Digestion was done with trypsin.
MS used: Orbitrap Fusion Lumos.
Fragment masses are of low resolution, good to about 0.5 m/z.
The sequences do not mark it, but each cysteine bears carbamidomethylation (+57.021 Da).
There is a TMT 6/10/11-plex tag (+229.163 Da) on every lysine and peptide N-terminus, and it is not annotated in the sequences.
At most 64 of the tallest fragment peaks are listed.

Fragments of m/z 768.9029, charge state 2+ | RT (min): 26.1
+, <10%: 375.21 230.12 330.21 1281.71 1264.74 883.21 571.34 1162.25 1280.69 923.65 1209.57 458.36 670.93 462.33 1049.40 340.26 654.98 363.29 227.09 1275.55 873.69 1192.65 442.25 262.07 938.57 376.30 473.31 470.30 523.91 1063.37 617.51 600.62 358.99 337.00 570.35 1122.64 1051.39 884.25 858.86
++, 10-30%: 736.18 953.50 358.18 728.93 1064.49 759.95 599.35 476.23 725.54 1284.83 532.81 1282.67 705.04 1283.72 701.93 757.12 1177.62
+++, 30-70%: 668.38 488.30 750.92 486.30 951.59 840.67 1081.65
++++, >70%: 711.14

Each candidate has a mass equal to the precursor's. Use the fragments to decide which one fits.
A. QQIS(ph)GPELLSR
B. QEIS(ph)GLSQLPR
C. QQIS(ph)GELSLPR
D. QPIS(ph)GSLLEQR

The answer is A. Matched b and y ion counts: 12 for A, 2 for B, 5 for C and 1 for D.

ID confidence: secure, 99%
Fragment ions: y2+ at 262.07; y3+ at 375.21; y4+ at 488.30; y5+ at 617.51; y8+ at 938.57; y9+ at 1051.39; b1+ at 358.18; b2+ at 486.30; b3+ at 599.35; b7+ at 1049.40; b9+ at 1275.55; y4-H2O+ at 470.30; y8-H3PO4+ at 840.67; y9-H3PO4+ at 953.50; y10-H3PO4+ at 1081.65; b4-H3PO4+ at 668.38; b5-H3PO4+ at 725.54; b7-H3PO4+ at 951.59; b8-H3PO4+ at 1064.49; b9-H3PO4+ at 1177.62; b10-H3PO4+ at 1264.74; a1+ at 330.21; a2+ at 458.36; a3+ at 571.34; parent-H2O++ at 759.95; b1+ isotope at 358.99; y3+ isotope at 376.30